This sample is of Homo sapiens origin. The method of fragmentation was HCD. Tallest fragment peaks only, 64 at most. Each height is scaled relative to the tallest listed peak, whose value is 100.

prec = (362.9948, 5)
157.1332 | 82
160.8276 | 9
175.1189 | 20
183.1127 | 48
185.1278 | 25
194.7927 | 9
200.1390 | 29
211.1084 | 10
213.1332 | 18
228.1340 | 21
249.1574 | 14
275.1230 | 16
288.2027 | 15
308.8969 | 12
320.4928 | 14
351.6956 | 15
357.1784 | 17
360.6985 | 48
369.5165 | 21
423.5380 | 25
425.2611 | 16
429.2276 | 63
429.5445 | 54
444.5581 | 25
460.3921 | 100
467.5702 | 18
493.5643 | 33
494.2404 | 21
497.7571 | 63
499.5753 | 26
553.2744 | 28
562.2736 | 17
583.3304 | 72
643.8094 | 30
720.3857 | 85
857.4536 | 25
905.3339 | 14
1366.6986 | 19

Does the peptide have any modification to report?
No.

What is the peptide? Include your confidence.
ALLNLYEHHHSAHLR, secure, 99%

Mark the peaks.
157.1332 = a2 | 175.1189 = y1 | 185.1278 = b2 | 200.1390 = int. LN-CO | 213.1332 = y3(2+) | 228.1340 = int. LN | 275.1230 = int. HH | 288.2027 = y2 | 351.6956 = y6-H2O(2+) | 360.6985 = y6(2+) | 425.2611 = y3 | 429.2276 = y7(2+) | 429.5445 = y10(3+) | 497.7571 = y8(2+) | 553.2744 = y9-H2O(2+) | 562.2736 = y9(2+) | 583.3304 = y5 | 643.8094 = y10(2+) | 720.3857 = y6 | 857.4536 = y7